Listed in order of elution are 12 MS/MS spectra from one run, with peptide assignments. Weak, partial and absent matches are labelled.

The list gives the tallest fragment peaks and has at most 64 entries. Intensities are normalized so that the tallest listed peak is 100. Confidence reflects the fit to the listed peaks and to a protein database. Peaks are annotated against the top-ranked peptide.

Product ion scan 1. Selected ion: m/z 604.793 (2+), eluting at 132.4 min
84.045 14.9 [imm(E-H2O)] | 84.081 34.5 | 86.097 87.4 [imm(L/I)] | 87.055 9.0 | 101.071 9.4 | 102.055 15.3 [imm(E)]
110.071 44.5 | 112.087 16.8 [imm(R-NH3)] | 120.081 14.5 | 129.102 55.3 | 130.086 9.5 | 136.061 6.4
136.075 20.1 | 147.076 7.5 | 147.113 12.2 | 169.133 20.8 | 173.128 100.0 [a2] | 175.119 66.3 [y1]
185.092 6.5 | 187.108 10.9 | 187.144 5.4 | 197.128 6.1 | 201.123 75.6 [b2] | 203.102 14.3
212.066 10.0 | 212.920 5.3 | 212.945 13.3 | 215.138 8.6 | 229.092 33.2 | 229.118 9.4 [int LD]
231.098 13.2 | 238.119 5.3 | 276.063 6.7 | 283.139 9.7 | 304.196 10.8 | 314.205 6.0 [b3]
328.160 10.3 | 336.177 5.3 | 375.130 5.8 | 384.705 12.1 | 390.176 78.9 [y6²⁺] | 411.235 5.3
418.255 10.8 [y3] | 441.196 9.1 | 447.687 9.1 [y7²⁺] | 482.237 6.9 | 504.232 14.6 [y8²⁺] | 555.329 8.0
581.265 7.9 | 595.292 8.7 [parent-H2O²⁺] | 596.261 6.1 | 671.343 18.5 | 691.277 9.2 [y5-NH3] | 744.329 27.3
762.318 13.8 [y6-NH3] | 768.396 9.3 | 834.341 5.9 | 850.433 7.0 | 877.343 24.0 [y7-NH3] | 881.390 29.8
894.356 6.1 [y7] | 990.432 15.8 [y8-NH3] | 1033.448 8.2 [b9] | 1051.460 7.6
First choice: SLLDAC[+58.0055]ESRR picked at isotope +1 (0.99)
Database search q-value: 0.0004
Observed mass: 1207.571 Da (M+1 peak)

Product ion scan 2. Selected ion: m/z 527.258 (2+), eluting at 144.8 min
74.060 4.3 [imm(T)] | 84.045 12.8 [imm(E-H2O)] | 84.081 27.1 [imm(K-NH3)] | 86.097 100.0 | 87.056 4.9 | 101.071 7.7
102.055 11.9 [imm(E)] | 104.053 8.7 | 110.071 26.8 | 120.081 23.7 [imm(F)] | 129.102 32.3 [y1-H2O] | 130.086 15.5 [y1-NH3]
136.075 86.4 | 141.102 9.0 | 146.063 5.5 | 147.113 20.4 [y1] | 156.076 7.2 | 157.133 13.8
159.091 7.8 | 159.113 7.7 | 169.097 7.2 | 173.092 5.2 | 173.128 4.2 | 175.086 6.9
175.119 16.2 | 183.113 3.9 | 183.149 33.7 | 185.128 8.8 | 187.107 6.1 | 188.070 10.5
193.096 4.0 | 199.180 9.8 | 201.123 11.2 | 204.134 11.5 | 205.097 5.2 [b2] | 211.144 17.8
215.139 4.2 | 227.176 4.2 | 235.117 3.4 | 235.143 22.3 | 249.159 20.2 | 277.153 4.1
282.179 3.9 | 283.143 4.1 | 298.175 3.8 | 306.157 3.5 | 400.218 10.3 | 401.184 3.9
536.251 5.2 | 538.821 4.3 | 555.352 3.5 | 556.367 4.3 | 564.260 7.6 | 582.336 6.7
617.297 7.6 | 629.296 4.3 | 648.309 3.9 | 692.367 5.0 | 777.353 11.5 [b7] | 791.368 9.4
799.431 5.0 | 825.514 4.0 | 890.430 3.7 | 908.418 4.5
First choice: FGTRDEAEK picked at isotope +1 (0.20); or YVN[+0.9840]LMEQR (0.10); or anything else (0.70)
Observed mass: 1052.501 Da (M+1 peak)

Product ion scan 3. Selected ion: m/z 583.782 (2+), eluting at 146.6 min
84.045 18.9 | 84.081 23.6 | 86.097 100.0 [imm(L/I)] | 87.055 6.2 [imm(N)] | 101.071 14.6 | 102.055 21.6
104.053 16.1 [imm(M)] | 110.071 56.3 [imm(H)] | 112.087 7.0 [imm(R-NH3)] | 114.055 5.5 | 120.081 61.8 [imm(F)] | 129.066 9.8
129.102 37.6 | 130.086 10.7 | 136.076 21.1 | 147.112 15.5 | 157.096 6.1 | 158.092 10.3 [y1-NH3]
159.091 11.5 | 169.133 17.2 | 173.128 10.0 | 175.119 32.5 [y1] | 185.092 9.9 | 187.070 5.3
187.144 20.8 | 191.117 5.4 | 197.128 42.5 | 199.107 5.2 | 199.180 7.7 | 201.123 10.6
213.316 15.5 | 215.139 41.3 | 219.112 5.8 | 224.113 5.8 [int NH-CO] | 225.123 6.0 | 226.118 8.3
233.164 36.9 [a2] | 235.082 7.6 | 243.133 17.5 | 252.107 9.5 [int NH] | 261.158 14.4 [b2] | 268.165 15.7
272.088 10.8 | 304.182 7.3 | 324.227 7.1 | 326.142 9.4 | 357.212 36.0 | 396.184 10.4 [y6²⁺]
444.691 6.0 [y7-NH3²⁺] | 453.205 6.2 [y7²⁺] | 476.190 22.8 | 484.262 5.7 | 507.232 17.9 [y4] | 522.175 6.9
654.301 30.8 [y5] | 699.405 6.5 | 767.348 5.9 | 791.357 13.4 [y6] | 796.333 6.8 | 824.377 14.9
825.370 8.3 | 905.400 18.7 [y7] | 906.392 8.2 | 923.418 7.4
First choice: FLNHFSNMR picked at isotope +1 (0.99)
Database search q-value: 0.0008
Observed mass: 1165.549 Da (M+1 peak)

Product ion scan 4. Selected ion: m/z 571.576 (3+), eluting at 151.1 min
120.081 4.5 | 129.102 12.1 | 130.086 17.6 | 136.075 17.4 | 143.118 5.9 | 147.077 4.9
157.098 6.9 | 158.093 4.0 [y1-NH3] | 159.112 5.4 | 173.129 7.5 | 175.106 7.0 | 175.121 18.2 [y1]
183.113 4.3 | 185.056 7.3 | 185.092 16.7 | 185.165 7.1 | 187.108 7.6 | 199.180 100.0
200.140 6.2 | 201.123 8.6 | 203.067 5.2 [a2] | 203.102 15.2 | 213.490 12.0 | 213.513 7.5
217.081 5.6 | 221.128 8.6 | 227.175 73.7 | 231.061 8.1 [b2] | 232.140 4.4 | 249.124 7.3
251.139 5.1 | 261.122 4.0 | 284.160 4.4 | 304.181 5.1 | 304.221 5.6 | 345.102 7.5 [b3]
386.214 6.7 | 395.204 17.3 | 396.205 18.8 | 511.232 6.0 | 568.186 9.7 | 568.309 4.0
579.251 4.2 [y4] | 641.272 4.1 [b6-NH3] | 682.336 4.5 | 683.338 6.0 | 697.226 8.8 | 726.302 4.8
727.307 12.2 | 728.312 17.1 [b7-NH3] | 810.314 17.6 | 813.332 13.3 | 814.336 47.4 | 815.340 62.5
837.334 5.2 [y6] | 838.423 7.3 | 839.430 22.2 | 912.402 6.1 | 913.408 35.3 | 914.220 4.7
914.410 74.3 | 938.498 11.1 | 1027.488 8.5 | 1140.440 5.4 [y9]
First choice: DDNLLSSEEEC[+58.0055]KDR picked at isotope +2 (0.65); or anything else (0.35)
Observed mass: 1711.706 Da (M+2 peak)

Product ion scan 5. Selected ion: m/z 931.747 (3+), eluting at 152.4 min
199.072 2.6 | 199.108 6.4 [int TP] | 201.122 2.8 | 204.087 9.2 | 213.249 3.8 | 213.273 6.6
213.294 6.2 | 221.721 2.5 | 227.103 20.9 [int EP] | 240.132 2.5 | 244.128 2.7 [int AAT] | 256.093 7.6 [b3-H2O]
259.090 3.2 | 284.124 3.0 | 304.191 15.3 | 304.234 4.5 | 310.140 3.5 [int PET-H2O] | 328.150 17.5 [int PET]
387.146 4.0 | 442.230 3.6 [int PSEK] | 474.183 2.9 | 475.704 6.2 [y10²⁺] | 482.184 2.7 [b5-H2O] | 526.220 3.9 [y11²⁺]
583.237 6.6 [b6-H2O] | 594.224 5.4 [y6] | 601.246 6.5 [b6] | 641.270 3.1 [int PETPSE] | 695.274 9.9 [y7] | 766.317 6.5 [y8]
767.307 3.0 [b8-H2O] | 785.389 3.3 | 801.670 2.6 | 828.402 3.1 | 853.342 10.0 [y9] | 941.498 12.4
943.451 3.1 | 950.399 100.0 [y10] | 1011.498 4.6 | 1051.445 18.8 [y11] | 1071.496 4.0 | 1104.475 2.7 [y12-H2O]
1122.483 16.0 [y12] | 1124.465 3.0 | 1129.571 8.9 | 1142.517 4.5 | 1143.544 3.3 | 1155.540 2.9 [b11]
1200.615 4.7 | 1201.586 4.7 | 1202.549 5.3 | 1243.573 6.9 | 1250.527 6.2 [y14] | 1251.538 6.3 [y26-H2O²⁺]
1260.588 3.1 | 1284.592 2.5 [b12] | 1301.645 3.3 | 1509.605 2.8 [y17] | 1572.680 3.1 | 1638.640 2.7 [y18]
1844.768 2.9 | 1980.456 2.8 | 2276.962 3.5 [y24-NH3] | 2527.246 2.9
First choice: GSEPETPSEKIEGSN[+0.9840]GAATPSATC[+58.0055]GSGGR (0.65); or GSEPETPSEKIEGSNGAATPSATC[+58.0055]GSGGR picked at isotope +1 (0.25)
Observed mass: 2792.219 Da

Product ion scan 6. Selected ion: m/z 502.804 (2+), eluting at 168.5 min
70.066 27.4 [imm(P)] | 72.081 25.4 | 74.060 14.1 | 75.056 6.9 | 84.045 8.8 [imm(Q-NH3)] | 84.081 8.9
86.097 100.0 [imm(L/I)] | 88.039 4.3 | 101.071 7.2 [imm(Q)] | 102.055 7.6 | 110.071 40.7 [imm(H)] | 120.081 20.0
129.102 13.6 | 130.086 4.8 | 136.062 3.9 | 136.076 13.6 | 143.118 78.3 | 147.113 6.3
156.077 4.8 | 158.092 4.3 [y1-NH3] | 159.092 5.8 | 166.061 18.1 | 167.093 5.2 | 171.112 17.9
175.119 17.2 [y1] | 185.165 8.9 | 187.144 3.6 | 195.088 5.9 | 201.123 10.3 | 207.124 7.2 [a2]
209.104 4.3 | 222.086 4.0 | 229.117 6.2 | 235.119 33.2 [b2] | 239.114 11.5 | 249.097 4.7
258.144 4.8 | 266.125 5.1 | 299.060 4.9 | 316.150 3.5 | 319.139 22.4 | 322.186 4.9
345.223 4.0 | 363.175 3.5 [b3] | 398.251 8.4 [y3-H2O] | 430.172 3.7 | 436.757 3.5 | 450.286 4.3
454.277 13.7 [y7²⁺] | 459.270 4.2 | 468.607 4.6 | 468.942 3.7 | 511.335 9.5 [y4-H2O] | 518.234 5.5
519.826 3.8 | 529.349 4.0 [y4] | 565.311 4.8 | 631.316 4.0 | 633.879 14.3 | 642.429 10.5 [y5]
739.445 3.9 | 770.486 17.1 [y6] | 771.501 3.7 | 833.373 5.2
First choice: PHQLLLQR (0.98)
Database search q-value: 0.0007
Observed mass: 1003.593 Da
Cleavage: one end was not made by the enzyme

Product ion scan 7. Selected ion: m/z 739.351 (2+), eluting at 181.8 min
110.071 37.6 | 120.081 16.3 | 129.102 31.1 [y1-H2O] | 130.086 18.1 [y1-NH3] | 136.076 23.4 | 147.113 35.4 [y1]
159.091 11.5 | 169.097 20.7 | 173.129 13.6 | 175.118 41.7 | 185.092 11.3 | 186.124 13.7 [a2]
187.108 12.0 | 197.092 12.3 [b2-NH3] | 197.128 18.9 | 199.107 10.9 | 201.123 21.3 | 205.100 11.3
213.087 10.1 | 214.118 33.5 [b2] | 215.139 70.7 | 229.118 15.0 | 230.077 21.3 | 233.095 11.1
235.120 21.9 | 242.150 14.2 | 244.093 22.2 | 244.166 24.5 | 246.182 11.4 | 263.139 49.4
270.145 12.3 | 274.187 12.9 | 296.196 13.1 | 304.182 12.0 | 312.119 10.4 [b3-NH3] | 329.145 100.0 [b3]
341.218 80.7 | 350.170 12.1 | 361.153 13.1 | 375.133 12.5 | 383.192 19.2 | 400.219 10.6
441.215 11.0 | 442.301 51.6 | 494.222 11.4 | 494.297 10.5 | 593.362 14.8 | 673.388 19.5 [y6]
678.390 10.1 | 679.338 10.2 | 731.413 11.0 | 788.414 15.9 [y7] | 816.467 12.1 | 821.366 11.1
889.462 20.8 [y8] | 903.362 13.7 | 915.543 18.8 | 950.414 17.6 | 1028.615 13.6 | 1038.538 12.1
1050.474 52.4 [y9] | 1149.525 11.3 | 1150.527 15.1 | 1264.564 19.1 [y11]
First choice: VNDVC[+58.0055]TN[+0.9840]GQDLIK (0.90)
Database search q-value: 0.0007
Observed mass: 1476.687 Da

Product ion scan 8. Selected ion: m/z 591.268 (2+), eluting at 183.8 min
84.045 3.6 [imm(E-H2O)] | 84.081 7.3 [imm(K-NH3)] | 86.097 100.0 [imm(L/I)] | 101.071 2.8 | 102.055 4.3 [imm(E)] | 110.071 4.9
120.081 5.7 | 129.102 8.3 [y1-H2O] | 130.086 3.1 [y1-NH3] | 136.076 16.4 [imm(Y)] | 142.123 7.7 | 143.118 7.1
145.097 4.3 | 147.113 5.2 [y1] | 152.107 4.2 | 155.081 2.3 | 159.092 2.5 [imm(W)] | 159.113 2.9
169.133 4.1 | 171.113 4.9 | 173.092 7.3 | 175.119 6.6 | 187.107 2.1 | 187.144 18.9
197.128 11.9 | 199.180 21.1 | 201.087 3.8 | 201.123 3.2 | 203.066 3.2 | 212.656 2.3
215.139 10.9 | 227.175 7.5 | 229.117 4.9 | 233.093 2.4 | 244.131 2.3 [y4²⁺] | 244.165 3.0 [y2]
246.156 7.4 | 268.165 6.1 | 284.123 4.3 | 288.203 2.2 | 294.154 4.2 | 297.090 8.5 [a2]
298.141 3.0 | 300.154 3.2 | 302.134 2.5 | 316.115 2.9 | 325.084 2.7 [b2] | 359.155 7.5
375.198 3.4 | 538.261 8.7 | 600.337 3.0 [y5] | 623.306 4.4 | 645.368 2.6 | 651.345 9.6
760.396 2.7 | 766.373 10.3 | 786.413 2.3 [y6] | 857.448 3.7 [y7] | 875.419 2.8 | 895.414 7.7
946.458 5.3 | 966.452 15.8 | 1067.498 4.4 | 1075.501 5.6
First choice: YC[+58.0055]AWLENPK (0.80); or anything else (0.20)
Observed mass: 1180.521 Da

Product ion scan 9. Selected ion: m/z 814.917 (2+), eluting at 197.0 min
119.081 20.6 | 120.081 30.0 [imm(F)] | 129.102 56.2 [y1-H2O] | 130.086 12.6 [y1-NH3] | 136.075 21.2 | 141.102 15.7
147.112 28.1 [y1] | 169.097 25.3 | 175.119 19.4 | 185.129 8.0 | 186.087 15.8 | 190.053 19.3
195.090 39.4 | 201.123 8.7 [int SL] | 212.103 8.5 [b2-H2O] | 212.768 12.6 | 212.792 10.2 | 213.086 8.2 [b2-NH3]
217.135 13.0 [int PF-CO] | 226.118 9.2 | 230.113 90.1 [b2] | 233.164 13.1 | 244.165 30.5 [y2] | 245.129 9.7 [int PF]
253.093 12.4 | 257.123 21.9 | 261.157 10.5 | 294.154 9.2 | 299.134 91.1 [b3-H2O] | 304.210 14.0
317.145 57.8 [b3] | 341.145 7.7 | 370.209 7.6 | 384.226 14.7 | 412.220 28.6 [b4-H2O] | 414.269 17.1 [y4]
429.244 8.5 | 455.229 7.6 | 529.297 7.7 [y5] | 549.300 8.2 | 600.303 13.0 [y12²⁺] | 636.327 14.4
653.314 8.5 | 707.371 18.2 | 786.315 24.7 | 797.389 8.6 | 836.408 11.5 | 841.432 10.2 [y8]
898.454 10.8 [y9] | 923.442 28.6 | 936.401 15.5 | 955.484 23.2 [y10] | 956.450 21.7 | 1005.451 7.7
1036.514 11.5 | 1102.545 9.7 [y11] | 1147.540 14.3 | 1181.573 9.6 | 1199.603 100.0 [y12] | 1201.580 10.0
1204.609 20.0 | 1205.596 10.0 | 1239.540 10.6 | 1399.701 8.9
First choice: TQSLPFGGPSQN[+0.9840]GLPK (0.99)
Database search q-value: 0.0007
Observed mass: 1627.819 Da

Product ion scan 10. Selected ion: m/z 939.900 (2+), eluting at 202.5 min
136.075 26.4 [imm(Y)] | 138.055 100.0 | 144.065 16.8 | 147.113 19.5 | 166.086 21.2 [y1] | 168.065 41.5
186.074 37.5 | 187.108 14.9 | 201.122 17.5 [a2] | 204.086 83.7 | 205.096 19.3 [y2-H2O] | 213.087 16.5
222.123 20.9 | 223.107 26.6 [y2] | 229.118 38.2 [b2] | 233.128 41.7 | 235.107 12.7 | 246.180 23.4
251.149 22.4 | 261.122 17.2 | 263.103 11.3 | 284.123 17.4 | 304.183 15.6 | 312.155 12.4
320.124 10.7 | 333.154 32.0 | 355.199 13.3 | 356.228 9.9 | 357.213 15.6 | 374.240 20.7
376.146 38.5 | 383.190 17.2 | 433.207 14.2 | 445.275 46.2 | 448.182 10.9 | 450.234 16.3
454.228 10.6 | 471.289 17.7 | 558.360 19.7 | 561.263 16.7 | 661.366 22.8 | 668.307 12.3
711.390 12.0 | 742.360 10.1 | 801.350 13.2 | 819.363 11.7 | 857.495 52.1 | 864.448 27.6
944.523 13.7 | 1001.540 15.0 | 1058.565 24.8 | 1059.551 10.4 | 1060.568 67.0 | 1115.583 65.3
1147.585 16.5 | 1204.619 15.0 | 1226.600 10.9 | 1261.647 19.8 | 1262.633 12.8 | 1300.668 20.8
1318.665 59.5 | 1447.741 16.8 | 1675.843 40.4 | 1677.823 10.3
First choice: LDPYDSSEDDKEYVGF (0.55); or anything else (0.45)
Observed mass: 1877.785 Da

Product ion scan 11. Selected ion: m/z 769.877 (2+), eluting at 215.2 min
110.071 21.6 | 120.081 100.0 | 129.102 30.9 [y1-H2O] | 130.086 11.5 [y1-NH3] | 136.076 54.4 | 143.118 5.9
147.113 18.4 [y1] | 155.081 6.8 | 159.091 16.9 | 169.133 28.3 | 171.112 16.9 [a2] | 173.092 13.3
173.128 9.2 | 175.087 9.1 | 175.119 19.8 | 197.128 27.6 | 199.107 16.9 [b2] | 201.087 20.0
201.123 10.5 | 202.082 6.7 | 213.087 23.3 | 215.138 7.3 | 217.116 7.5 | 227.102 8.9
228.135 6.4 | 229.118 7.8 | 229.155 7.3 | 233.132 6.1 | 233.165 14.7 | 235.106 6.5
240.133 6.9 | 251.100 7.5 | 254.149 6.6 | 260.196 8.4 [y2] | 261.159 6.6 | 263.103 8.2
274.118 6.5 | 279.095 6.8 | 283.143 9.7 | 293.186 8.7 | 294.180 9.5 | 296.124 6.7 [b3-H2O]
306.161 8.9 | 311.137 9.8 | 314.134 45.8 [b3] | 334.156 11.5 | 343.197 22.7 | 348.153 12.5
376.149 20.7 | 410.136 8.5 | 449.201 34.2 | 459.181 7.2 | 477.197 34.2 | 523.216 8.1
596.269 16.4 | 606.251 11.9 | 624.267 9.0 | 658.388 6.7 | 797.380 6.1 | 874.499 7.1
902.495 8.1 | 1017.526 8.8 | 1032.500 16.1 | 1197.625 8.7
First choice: PTDPDDPLADQNIK (0.15); or N[+0.9840]FM[+15.9949]LDSNGELLIR (0.05); or NFM[+15.9949]LDSN[+0.9840]GELLIR (0.05); or anything else (0.75)
Observed mass: 1537.739 Da

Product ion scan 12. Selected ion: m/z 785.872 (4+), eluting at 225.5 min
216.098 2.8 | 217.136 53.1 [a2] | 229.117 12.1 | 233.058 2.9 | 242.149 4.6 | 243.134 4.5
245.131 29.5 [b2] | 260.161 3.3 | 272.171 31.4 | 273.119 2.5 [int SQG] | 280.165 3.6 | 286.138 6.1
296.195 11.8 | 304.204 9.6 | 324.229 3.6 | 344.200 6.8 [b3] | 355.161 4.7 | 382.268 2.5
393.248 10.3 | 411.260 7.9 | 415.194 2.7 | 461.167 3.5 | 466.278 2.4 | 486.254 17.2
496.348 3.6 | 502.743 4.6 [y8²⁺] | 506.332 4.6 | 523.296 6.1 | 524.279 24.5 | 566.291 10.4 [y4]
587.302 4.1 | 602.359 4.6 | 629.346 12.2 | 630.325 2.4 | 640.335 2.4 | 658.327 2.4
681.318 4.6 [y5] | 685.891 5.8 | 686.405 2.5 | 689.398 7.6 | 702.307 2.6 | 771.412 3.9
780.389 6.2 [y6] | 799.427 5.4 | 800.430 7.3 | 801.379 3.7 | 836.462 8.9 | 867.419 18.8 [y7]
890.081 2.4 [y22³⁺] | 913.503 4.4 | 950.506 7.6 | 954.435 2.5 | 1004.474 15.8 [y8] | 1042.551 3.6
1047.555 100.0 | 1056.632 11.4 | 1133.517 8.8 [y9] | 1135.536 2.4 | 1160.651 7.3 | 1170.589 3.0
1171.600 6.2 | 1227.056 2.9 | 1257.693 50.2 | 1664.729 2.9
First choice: MLVESQGEMIDRIEYNVEHSVDYVER (0.90)
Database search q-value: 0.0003
Observed mass: 3139.459 Da
Cleavage: one end was not made by the enzyme

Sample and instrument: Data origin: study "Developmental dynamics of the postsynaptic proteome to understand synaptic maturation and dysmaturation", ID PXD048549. Species listed for the study: Callithrix jacchus and Mus musculus. The sample: health: normal; time: adult; extract: postsynaptic density fraction. Protease used: trypsin. Note that the data were acquired on Q Exactive HF-X with HCD fragmentation.